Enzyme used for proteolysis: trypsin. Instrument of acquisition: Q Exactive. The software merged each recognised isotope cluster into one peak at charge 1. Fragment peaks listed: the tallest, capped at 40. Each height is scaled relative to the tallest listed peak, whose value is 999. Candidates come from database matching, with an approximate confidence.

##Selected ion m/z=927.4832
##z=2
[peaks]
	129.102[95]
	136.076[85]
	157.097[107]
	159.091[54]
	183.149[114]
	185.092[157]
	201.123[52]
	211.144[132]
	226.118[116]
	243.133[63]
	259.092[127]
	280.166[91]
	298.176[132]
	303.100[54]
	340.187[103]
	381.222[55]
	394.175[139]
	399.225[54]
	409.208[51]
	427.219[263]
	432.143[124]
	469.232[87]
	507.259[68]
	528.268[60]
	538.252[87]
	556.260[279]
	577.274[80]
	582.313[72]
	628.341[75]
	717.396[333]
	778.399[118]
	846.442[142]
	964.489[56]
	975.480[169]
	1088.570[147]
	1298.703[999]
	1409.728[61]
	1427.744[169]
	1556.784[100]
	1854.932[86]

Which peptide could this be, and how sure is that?
SPLEEPLLEEPLLC[Carbamidomethyl]SK 99%

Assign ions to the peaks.
y3: 394.175
y4: 507.259
y6: 717.396
y7: 846.442
y8: 975.480
y9: 1088.570
y11: 1298.703
y12: 1427.744
y13: 1556.784
b2: 185.092
b3: 298.176
b4: 427.219
b5: 556.260
y1-H2O: 129.102
y12-H2O: 1409.728
b3-H2O: 280.166
b4-H2O: 409.208
b5-H2O: 538.252
a2: 157.097
a4: 399.225
a5: 528.268
internal-PL-CO: 183.149
internal-PL: 211.144
internal-LE: 243.133
internal-EE: 259.092
internal-PLE: 340.187
internal-PLEE: 469.232
internal-PLLEE: 582.313

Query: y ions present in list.
y3, y4, y6, y7, y8, y9, y11, y12 and y13.